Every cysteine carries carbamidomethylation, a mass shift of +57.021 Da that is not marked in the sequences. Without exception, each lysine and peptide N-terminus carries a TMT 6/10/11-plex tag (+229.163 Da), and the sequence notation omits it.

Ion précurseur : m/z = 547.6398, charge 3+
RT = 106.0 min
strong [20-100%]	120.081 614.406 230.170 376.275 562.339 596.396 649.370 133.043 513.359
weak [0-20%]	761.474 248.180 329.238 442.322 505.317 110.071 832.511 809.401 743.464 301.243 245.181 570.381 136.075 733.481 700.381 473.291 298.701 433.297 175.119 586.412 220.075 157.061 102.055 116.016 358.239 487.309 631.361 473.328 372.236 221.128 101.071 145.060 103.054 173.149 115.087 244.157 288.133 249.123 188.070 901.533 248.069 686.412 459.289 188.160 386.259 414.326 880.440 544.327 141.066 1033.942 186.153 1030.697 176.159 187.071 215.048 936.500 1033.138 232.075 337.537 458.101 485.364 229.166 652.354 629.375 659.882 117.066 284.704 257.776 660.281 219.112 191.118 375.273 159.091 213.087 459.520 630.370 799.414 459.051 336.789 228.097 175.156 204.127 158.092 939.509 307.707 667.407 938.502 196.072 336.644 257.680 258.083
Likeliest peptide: VIATFACSGEK 99%
Mass error: -2.0 ppm
Share of listed intensity explained: 76%
Bonds covered: 10 of 10
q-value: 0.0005
From protein: 4-trimethylaminobutyraldehyde dehydrogenase (Aldh9a1, Q9JLJ2)
Protein positions: 39-49
Organism: Mus musculus
Fragment annotation: 120.081 F immonium, 614.406 b4, 230.170 tag ion, 376.275 y1, 562.339 y3, 596.396 b4-H2O, 649.370 y4, 133.043 C(cam) immonium, 513.359 b3, 761.474 b5, 329.238 b1, 442.322 b2, 505.317 y2, 832.511 b6, 809.401 y5, 743.464 b5-H2O, 301.243 a1, 733.481 a5, 586.412 a4, 220.075 internal-CS-CO, 102.055 E immonium, 487.309 y2-H2O, 631.361 y4-H2O, 221.128 internal-TF-CO, 145.060 internal-SG, 244.157 y2-H2O 2+, 249.123 internal-TF, 248.069 internal-CS, 414.326 a2, 880.440 y6, 544.327 y3-H2O, 187.071 internal-GE, 232.075 internal-AC, 485.364 a3, 117.066 internal-SG-CO, 219.112 internal-FA, 191.118 internal-FA-CO

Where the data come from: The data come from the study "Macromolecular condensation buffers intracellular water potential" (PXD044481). The sample comes from Mus musculus. The sample: material: primary lung fibroblasts; tmt channels: control, hypoosmotic, hyperosmotic, low temperature, high temperature (duplicates) mixed in one run. Digest: trypsin. The instrument was Q Exactive, and the fragmentation method was HCD.